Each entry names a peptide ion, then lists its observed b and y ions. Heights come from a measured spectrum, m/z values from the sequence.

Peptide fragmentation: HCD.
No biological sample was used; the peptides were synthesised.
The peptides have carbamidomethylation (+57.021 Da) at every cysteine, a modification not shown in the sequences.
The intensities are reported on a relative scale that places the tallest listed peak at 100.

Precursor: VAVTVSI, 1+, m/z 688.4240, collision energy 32
132.102 4 y1
171.113 50 b2
219.134 46 y2
270.181 46 b3
318.202 6 y3
371.229 100 b4
419.250 6 y4
470.297 15 b5
518.318 2 y5
557.329 4 b6

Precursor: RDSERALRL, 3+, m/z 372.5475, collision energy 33
132.102 14 y1
272.135 81 b2
288.203 47 y2
314.716 26 y5++
322.659 52 b5++
358.178 40 b6++
359.167 62 b3
379.238 5 y6++
401.287 46 y3
414.720 48 b7++
422.754 83 y7++
472.324 100 y4
480.267 59 y8++
488.210 68 b4
492.770 2 b8++

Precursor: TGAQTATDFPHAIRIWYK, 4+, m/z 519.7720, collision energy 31
147.113 11 y1
159.076 58 b2
230.114 25 b3
310.176 10 y2
358.172 12 b4
362.878 5 y8+++
395.229 14 y9+++
444.252 13 y10+++
459.220 8 b5
475.285 6 y7++
482.594 1 y11+++
496.255 5 y3
516.277 13 y12+++
530.257 5 b6
539.956 6 y13+++
543.814 38 y8++
573.639 2 y14+++
592.340 100 y9++
665.875 52 y10++
723.388 46 y11++
746.332 6 b8
773.912 76 y12++
809.430 30 y13++
859.954 26 y14++
878.525 6 y6
949.562 14 y7
1086.621 6 y8
1183.673 8 y9

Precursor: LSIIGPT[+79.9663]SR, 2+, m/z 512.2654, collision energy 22
175.119 1 y1
201.123 12 b2
262.151 5 y2
314.207 25 b3
355.665 11 y6++
412.207 29 y7++
427.292 22 b4
455.723 5 y8++
484.313 6 b5
540.218 19 y4
597.239 100 y5
710.323 51 y6
823.407 13 y7
910.439 9 y8

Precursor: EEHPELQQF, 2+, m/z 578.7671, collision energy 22
166.086 44 y1
259.092 1 b2
294.145 42 y2
368.169 2 b6++
396.151 11 b3
422.203 4 y3
432.198 40 b7++
496.228 60 b8++
535.287 1 y4
622.247 9 b5
735.331 38 b6
761.383 4 y6
863.389 100 b7
991.448 40 b8